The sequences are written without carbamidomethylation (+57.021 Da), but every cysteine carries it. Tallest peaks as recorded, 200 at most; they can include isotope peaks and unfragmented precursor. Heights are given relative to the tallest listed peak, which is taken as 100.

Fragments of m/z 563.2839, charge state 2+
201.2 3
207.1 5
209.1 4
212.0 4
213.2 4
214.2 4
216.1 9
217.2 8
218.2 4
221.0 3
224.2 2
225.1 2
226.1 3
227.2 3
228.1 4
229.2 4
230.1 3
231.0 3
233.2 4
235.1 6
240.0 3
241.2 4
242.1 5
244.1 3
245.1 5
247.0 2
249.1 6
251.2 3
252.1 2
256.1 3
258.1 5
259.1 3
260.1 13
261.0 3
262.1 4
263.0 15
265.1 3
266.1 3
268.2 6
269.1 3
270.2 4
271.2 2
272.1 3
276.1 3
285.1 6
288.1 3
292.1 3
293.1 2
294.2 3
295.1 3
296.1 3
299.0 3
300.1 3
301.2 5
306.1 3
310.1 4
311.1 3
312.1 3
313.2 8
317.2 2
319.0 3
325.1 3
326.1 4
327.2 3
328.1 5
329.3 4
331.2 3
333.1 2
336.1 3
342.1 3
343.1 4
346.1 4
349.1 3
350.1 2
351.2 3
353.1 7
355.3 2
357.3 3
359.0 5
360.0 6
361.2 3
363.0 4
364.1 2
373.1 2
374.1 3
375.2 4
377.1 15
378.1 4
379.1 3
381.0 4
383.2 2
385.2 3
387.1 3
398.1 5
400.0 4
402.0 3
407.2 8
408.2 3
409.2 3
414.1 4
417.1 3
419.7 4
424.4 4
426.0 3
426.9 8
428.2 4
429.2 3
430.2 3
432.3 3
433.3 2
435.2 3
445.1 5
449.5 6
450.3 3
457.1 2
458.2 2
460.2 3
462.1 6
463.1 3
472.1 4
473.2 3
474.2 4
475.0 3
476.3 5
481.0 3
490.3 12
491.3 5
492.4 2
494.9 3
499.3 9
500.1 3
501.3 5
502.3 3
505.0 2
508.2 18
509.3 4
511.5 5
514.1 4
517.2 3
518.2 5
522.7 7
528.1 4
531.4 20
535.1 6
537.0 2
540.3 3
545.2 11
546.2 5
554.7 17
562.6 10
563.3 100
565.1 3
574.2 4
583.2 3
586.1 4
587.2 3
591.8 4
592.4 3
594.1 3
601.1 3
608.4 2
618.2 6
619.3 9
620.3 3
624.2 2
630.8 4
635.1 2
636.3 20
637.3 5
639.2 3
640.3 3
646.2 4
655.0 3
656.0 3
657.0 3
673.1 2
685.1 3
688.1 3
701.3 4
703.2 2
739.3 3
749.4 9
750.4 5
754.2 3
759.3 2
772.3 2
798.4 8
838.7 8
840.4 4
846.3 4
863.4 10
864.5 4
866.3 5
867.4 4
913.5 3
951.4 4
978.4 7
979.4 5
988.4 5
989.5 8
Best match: M(ox)DNIQTFIK
Est. probability: 99%
PTMs: oxidation on M1
Intensity explained: 19%
Bond coverage: 7 of 8
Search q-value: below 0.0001
Organism: Bacillus subtilis
Neutral mass: 1124.553 Da
Residues the ladder does not order: I8-K9
Fragment matches:
- a2, 235.1
- y2, 260.1
- b2, 263.0
- a3, 349.1
- b3-H2O, 359.0
- b3-NH3, 360.0
- b3, 377.1
- b3 isotope, 378.1
- y3, 407.2
- y3 isotope, 408.2
- b4-H2O, 472.1
- y4-H2O or b4, 490.3
- y4, 508.2
- y4 isotope, 509.3
- b5, 618.2
- y5, 636.3
- y5 isotope, 637.3
- y6, 749.4
- y6 isotope, 750.4
- y7, 863.4
- y7 isotope, 864.5
- b7, 866.3
- y8, 978.4

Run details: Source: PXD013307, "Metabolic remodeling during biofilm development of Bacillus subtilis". The analysed material came from Bacillus subtilis subsp. subtilis NCIB 3610 = ATCC 6051 = DSM 10. Conditions of this sample: strain: NCIB 3610; material: pellicle biofilm cells; time: 28 h. Digest: trypsin. Which fragmentation method? HCD. Expect fragment mass errors of up to 0.5 m/z.